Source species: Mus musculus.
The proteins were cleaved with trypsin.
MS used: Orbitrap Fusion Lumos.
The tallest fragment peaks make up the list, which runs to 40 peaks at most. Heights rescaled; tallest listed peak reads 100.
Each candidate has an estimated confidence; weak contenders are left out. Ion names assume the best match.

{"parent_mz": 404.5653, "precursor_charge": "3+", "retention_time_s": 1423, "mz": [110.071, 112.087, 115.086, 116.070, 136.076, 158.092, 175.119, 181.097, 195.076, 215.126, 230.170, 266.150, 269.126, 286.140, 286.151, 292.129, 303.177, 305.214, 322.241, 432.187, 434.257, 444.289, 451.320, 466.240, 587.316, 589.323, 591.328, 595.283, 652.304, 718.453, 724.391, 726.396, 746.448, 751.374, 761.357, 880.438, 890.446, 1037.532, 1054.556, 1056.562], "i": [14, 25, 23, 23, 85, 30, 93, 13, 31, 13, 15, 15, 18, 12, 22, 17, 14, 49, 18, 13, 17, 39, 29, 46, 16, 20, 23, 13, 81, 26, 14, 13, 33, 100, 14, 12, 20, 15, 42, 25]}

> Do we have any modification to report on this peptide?
Yes, it bears a TMTpro tag on the N-terminus.

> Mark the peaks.
175.119 → y1 +R
303.177 → y2 +Q
466.240 → y3 +Y
595.283 → y4 +E
652.304 → y5 +G
751.374 → y6 +V
746.448 → b4
158.092 → y1-NH3
286.151 → y2-NH3
718.453 → a4
286.140 → internal VGE
292.129 → internal YQ
112.087 → R-NH3 immonium
136.076 → Y immonium
305.214 → intact tag

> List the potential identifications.
  (+304.21)-RVGEYQR 99%